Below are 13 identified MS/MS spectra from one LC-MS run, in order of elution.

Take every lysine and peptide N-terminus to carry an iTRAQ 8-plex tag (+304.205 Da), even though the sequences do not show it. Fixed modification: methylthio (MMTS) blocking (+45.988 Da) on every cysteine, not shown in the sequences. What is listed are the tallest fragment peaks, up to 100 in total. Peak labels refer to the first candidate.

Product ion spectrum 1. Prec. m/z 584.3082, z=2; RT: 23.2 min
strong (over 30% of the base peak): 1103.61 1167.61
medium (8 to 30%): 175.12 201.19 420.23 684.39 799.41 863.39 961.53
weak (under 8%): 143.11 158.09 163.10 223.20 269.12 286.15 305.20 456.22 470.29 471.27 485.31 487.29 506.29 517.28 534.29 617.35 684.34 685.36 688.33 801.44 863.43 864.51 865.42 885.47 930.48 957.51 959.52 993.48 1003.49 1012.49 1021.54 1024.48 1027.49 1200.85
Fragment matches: 420.23 b1, 286.15 y2-NH3, 158.09 y1-NH3, 487.29 y4, 865.42 b5, 993.48 b6
Peptide candidates:
1) DNM[+15.9949]ALQR, probability 90%
Mods: oxidation on M3 | Calculated mass: 1166.6021 Da | Precursor error: -0.2 ppm | Share of listed intensity explained: 8% | Order not shown by the fragments: N2-M3, A4-L5

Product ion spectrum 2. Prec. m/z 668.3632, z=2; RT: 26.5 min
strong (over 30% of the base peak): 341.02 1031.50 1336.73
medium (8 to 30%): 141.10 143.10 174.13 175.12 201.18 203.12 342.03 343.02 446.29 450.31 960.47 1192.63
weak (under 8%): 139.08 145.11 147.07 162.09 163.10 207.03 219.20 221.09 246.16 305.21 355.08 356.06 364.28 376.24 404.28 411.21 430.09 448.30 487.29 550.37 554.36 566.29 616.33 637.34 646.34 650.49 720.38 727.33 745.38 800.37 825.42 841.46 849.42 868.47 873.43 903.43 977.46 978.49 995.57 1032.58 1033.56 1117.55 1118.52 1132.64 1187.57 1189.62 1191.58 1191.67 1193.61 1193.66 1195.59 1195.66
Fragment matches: 960.47 y8, 376.24 b1, 305.21 tag ion, 487.29 y4, 849.42 b5, 720.38 b4, 977.46 b6, 873.43 y7, 616.33 y5, 745.38 y6
Peptide candidates:
1) ASQEEQIAR, probability 90%
Mods: only the fixed ones | Calculated mass: 1334.7097 Da | Precursor error: +1.6 ppm | Share of listed intensity explained: 10% | Order not shown by the fragments: I7-R9

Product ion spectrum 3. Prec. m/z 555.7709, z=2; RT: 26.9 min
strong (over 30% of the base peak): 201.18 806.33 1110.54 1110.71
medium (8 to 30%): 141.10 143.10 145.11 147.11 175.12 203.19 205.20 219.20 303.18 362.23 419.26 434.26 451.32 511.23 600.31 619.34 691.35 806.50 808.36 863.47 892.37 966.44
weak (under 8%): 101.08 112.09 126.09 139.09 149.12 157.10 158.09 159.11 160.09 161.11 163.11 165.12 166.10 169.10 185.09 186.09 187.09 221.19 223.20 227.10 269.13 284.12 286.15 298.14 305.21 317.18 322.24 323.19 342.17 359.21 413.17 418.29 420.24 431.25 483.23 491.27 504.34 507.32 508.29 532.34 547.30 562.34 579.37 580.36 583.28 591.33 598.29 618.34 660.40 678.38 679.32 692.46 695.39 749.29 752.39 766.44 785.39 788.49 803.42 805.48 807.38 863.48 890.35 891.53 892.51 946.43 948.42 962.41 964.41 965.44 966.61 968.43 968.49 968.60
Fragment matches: 1110.54 p, 303.18 y2, 175.12 y1, 808.36 b5, 511.23 b2, 362.23 b1, 600.31 y5, 286.15 y2-NH3, 305.21 tag ion, 158.09 y1-NH3, 679.32 b4, 583.28 y5-NH3, 483.23 a2, 112.09 imm R-NH3
Peptide candidates:
1) GCPAEQR, probability 95%
Mods: only the fixed ones | Calculated mass: 1109.5265 Da | Precursor error: +0.7 ppm | Share of listed intensity explained: 29% | Order not shown by the fragments: P3-A4

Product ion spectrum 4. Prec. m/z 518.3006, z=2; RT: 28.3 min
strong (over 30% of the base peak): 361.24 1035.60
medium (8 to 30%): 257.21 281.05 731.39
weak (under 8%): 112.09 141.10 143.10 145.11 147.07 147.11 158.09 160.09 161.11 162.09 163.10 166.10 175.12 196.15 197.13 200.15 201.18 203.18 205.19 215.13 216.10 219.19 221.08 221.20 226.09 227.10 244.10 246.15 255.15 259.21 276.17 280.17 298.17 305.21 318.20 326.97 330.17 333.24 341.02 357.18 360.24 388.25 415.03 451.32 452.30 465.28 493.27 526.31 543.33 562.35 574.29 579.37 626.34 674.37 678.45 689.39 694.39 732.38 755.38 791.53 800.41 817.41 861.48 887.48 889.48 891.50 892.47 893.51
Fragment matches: 175.12 y1, 493.27 b2, 543.33 y5, 158.09 y1-NH3, 465.28 a2, 689.39 b4, 330.17 y3-NH3, 674.37 y6, 861.48 b6, 526.31 y5-NH3, 215.13 y4-NH3++, 246.15 y2
Peptide candidates:
1) GMPVTAR, probability 90%
Mods: only the fixed ones | Calculated mass: 1034.5850 Da | Precursor error: +1.6 ppm | Share of listed intensity explained: 9% | Order not shown by the fragments: P3-V4

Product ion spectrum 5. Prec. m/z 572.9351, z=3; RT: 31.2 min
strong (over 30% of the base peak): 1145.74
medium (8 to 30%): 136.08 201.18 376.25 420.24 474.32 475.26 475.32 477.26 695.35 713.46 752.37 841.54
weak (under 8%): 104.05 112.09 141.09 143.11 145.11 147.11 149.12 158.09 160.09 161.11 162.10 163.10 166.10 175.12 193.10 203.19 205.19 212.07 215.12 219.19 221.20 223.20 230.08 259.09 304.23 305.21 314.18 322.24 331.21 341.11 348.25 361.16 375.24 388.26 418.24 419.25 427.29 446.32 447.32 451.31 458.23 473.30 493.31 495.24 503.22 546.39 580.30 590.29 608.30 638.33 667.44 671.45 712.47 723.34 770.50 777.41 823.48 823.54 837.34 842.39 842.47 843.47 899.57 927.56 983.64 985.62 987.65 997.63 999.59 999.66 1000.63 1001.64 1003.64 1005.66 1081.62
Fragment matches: 752.37 y8, 475.26 y5, 477.26 b2, 136.08 imm Y, 420.24 b1, 695.35 y7, 723.34 b4, 175.12 y1, 608.30 b3, 158.09 y1-NH3, 638.33 y6, 305.21 tag ion, 418.24 y4, 580.30 a3, 104.05 imm M, 590.29 b3-H2O, 215.12 y2-NH3, 458.23 y5-NH3, 331.21 y3, 112.09 imm R-NH3, 314.18 y3-NH3
Peptide candidates:
1) DGMDNQGGYGSVGR, probability 99%
Mods: only the fixed ones | Calculated mass: 1715.7840 Da | Precursor error: -0.3 ppm | Share of listed intensity explained: 29% | Order not shown by the fragments: N5-Q6, V12-G13

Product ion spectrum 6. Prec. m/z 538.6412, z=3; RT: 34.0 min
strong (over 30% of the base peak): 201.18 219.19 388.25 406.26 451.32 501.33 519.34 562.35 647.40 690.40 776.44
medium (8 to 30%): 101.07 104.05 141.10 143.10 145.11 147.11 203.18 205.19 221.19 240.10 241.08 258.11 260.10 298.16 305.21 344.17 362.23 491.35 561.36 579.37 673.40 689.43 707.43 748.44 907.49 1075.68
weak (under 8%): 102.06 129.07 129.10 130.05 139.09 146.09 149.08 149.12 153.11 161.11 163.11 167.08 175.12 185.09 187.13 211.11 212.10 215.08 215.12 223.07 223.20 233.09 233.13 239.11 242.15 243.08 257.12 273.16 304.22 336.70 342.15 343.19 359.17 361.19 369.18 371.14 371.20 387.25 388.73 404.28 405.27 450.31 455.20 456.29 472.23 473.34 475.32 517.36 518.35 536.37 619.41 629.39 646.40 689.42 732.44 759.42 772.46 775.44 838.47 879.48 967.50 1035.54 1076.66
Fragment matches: 776.44 b4, 451.32 y1, 647.40 b3, 406.26 b1, 519.34 b2, 562.35 y2-NH3, 690.40 y3-NH3, 501.33 b2-H2O, 104.05 imm M, 579.37 y2, 561.36 y2-H2O, 907.49 b5, 305.21 tag ion, 707.43 y3, 748.44 a4, 491.35 a2, 260.10 int MQ, 102.06 imm E, 689.42 y3-H2O, 619.41 a3, 629.39 b3-H2O, 1035.54 b6, 759.42 b4-NH3, 838.47 y4, 967.50 y5, 257.12 int QQ, 879.48 a5
Peptide candidates:
1) TIQEMQQK, probability 99%
Mods: only the fixed ones | Calculated mass: 1612.9068 Da | Precursor error: -3.1 ppm | Share of listed intensity explained: 51% | Order not shown by the fragments: none

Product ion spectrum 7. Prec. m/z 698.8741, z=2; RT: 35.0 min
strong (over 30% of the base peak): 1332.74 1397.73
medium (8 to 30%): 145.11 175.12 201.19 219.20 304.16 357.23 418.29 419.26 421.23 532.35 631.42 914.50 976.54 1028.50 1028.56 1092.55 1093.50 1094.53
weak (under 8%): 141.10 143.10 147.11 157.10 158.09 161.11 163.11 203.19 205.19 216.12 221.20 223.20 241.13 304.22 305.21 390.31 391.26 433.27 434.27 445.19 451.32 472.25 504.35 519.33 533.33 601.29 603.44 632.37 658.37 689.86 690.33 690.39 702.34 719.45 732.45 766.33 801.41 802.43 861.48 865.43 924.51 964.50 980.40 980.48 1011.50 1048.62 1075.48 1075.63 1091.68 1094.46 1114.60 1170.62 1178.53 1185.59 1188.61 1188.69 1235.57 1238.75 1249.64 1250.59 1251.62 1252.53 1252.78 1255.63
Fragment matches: 175.12 y1, 419.26 b1, 976.54 b6, 631.42 b3, 421.23 y3, 532.35 b2, 914.50 y8-CH4SO, 472.25 y4-CH4SO, 689.86 p-H2O++, 504.35 a2, 391.26 a1, 766.33 y6, 865.43 y7, 732.45 b4, 861.48 b5
Peptide candidates:
1) NLVTEDVM[+15.9949]R, probability 99%
Mods: oxidation on M8 | Calculated mass: 1395.7335 Da | Precursor error: +0.1 ppm | Share of listed intensity explained: 20% | Order not shown by the fragments: V7-M8

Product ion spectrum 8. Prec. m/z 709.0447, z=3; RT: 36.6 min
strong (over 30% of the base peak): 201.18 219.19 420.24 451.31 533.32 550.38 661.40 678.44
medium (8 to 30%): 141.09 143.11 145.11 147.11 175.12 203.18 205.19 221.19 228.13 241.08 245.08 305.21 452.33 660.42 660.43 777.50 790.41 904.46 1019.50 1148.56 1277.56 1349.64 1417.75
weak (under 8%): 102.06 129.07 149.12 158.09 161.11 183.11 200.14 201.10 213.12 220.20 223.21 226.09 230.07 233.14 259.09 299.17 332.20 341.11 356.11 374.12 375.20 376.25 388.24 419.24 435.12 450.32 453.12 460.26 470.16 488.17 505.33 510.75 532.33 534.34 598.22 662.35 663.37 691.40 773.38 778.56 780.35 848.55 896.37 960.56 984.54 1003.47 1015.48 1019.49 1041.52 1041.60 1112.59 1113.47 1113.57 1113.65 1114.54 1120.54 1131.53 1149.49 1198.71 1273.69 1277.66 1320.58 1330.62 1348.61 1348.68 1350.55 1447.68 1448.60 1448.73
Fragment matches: 451.31 y1, 420.24 b1, 550.38 y2, 533.32 b2, 678.44 y3, 790.41 b4, 1019.50 b6, 904.46 b5, 305.21 tag ion, 1277.56 b8, 660.43 y3-H2O, 777.50 y4, 1148.56 b7, 1348.61 b9, 848.55 y5, 374.12 int DEE, 505.33 a2, 299.17 int AVQ, 1131.53 b7-NH3, 1447.68 b10, 773.38 b4-NH3, 1120.54 a7, 1330.62 b9-H2O, 960.56 y6-NH3
Peptide candidates:
1) DIQENDEEAVQVK, probability 99%
Mods: only the fixed ones | Calculated mass: 2124.1160 Da | Precursor error: -1.8 ppm | Share of listed intensity explained: 42% | Order not shown by the fragments: Q3-E4

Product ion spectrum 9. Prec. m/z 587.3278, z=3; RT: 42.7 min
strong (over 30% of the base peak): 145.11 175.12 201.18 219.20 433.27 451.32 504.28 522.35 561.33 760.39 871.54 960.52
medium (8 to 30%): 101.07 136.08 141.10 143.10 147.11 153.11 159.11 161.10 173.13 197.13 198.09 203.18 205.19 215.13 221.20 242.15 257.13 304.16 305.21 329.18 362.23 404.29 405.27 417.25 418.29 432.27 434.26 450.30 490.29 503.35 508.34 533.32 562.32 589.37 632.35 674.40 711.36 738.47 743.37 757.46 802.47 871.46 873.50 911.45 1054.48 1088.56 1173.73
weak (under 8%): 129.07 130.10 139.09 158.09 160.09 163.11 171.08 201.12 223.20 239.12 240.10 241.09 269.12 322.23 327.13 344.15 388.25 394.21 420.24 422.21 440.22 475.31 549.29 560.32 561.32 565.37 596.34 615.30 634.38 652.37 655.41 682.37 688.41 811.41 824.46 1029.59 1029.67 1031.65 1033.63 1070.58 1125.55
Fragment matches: 433.27 b1, 451.32 y1, 522.35 y2, 305.21 tag ion, 711.36 b3, 1054.48 b6, 405.27 a1, 1125.55 b7, 596.34 b2, 824.46 b4
Peptide candidates:
1) QYDIDDAIAK, probability 99%
Mods: only the fixed ones | Calculated mass: 1758.9613 Da | Precursor error: +0.1 ppm | Share of listed intensity explained: 19% | Order not shown by the fragments: none

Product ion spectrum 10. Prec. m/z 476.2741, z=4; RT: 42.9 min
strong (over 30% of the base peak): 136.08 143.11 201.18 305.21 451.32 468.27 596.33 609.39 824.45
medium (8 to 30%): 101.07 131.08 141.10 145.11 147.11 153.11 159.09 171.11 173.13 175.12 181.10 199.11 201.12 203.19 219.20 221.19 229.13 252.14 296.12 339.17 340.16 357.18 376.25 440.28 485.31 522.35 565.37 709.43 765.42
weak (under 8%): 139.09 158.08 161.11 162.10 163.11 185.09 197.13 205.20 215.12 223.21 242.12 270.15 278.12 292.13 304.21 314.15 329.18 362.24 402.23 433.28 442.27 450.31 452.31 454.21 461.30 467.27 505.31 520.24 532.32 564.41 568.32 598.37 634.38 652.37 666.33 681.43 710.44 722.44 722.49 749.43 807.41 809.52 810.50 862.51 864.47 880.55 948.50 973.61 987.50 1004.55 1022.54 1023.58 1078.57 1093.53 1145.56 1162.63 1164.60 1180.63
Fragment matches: 451.32 y1, 468.27 b1, 609.39 y3, 136.08 imm Y, 596.33 b2, 824.45 b4, 305.21 tag ion, 522.35 y2, 440.28 a1, 709.43 b3, 101.07 imm Q, 809.52 y5, 681.43 a3, 880.55 y6, 807.41 b4-NH3, 1004.55 b6-H2O, 1022.54 b6, 1180.63 b8
Peptide candidates:
1) YQLDPTASISAK, probability 99%
Mods: only the fixed ones | Calculated mass: 1901.0720 Da | Precursor error: -2.4 ppm | Share of listed intensity explained: 42% | Order not shown by the fragments: P5-T6

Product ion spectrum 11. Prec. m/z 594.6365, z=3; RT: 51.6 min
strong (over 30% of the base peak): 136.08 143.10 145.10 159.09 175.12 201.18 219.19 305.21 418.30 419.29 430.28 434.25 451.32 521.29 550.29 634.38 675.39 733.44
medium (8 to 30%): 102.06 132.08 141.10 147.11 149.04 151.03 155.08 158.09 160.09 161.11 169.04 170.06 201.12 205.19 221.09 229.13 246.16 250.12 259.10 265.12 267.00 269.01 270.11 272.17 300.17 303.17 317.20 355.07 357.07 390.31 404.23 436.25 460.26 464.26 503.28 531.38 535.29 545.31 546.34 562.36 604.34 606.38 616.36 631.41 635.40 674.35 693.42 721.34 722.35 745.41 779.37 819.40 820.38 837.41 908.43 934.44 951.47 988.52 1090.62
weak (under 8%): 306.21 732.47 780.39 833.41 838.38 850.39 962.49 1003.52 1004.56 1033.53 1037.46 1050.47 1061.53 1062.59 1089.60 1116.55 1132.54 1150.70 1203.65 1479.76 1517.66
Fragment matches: 418.30 b1, 175.12 y1, 159.09 imm W, 305.21 tag ion, 779.37 y6, 464.26 y4, 158.09 y1-NH3, 229.13 y2-NH3, 908.43 y7, 1003.52 b6, 1037.46 y8
Peptide candidates:
1) LPTEEEWEFAAR, probability 95%
Mods: only the fixed ones | Calculated mass: 1780.8939 Da | Precursor error: -3.5 ppm | Share of listed intensity explained: 20% | Order not shown by the fragments: P2-E4, W7-E8, F9-A11

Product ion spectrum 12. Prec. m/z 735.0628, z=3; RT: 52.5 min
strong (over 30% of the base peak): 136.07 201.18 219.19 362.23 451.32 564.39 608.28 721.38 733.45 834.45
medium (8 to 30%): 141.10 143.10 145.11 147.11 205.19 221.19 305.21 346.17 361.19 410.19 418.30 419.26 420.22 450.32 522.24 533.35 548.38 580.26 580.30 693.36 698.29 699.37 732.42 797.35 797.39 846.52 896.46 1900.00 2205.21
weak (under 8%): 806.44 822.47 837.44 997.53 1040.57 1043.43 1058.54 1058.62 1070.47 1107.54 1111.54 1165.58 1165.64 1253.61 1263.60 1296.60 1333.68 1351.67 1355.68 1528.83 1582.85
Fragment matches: 451.32 y1, 564.39 y2, 834.45 b5, 608.28 b3, 136.07 imm Y, 721.38 b4, 362.23 b1, 305.21 tag ion, 997.53 b6, 1111.54 b7
Peptide candidates:
1) GPCIIYNEDNGIIK, probability 99%
Mods: only the fixed ones | Calculated mass: 2202.1638 Da | Precursor error: +1.2 ppm | Share of listed intensity explained: 38% | Order not shown by the fragments: P2-C3, E8-I12

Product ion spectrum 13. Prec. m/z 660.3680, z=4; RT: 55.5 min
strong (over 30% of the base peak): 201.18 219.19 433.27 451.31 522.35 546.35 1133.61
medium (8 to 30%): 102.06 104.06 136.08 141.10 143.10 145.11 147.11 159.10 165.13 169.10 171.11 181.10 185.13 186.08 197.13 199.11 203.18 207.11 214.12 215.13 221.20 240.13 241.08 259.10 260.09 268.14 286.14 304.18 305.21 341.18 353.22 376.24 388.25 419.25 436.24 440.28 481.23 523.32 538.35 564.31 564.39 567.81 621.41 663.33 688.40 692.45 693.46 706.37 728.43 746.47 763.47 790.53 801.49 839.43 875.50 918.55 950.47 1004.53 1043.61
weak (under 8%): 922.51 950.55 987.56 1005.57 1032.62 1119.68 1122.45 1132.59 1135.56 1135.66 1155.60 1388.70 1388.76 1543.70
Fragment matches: 451.31 y1, 522.35 y2, 546.35 b3, 433.27 b2, 1133.61 b8, 621.41 y3, 305.21 tag ion, 746.47 b5, 341.18 int PTAA, 875.50 b6, 692.45 y4, 104.06 imm M, 918.55 y7-NH3, 1004.53 b7, 1032.62 y8, 1119.68 y9, 1388.76 b11
Peptide candidates:
1) GAILSEEELAAMSPTAAAVAK, probability 99%
Mods: only the fixed ones | Calculated mass: 2637.4509 Da | Precursor error: -3.0 ppm | Share of listed intensity explained: 35% | Order not shown by the fragments: G1-A2, L4-S5, L9-A11, P14-A17

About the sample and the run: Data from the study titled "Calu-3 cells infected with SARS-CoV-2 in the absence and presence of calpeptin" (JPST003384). The sample was obtained from Homo sapiens. Conditions of this sample: strain: Calu-3; material: cells. Digested with trypsin. Data were collected on TripleTOF 5600.